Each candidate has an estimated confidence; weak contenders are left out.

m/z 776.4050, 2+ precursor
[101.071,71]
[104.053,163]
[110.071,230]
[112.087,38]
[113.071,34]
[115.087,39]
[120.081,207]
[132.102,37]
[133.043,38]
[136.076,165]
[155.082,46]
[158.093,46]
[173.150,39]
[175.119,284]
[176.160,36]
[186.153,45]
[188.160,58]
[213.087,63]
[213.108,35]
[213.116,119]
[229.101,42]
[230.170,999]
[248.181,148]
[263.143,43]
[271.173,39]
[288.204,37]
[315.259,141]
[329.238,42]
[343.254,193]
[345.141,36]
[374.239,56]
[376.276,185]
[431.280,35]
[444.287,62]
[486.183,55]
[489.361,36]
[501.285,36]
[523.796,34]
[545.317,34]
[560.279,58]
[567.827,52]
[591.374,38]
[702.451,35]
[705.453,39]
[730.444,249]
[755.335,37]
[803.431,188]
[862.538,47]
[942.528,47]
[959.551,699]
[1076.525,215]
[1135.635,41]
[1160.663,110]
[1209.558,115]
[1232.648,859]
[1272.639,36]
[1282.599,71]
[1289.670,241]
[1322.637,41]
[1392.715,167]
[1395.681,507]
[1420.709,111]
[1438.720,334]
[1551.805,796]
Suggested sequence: [TMT6plex]-ITFRPDSADGML, probability 0.99
Mods: a TMT 6/10/11-plex tag on the N-terminus | Monoisotopic mass: 1550.7966 Da | Precursor mass error: -0.7 ppm | Bond coverage: 7 of 11 | Source protein: Basement membrane-specific heparan sulfate proteoglycan core protein (HSPG2, P98160) | Species: Homo sapiens | Measured neutral mass: 1550.795 Da | Peptide ends: one end was not made by the enzyme | Order taken from the database: T2-F3, R4-D6, A8-D9
Fragment matches:
mz,ion
104.053,imm(M)
112.087,imm(R-NH3)
120.081,imm(F)
132.102,y1
230.170,cleaved tag
263.143,y2
315.259,a1
343.254,b1
486.183,internal PDSAD
523.796,b7++
591.374,b3
730.444,b4-NH3
942.528,b6-NH3
959.551,b6
1209.558,y11
1232.648,b9
1272.639,b10-NH3
1289.670,b10
1392.715,a11
1420.709,b11
1551.805,precursor

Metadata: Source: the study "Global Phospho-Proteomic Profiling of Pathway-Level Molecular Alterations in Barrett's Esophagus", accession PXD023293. In terms of species, the sample is from Homo sapiens. Experimental condition: material: esophageal biopsy; multiplexed: Barrett's esophagus, paired adjacent normal and non-Barrett's control biopsies. The enzyme used for digestion was trypsin. The measurements were made on Q Exactive HF-X. Charge deconvolution was applied to those fragments whose charge was readable.